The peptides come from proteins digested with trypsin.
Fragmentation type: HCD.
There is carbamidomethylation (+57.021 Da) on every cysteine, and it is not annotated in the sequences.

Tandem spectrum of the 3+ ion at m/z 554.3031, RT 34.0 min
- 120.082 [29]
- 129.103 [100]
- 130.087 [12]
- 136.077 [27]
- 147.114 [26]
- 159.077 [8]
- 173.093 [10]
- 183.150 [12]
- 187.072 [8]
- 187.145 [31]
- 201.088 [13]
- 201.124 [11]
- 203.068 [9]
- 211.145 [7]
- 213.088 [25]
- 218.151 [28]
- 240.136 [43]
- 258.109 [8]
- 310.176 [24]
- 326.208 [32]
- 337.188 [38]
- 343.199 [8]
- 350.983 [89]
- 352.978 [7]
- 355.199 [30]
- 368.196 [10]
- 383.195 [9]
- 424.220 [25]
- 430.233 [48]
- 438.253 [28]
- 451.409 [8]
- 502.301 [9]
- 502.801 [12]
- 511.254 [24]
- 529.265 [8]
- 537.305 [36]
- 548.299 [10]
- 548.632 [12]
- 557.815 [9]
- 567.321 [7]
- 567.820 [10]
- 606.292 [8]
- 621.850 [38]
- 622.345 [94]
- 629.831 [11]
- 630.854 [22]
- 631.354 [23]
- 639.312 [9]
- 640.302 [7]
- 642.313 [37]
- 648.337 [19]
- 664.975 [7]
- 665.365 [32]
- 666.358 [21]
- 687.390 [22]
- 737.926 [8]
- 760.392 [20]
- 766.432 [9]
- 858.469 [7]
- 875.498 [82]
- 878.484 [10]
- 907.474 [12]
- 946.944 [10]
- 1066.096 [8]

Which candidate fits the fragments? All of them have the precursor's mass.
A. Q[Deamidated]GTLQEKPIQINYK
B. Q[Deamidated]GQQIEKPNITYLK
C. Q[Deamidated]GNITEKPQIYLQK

A, peptide Q[Deamidated]GTLQEKPIQINYK.

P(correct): 99%
Peak assignments:
129.103: y1-H2O
622.345: y10-NH3(2+)
875.498: y7
337.188: EKP-H2O internal
621.850: y10-H2O(2+)
537.305: y4
665.365: y5
355.199: EKP internal
438.253: y7(2+)
136.077: immonium Y
147.114: y1
424.220: y3
310.176: y2
511.254: b5-H2O
631.354: y10(2+) 13C
687.390: y11(2+)
630.854: y10(2+)
648.337: y5-NH3
183.150: PI-CO internal
548.632: prec-NH3(3+)
130.087: y1-NH3
548.299: prec-H2O(3+)
557.815: y9-H2O(2+)
383.195: b4-H2O
502.301: y8(2+)
766.432: y13(2+)
258.109: QE internal
737.926: y12(2+)
529.265: b5
159.077: a2
187.072: b2
343.199: TLQ internal
640.302: b6-H2O
858.469: y7-NH3
211.145: PI internal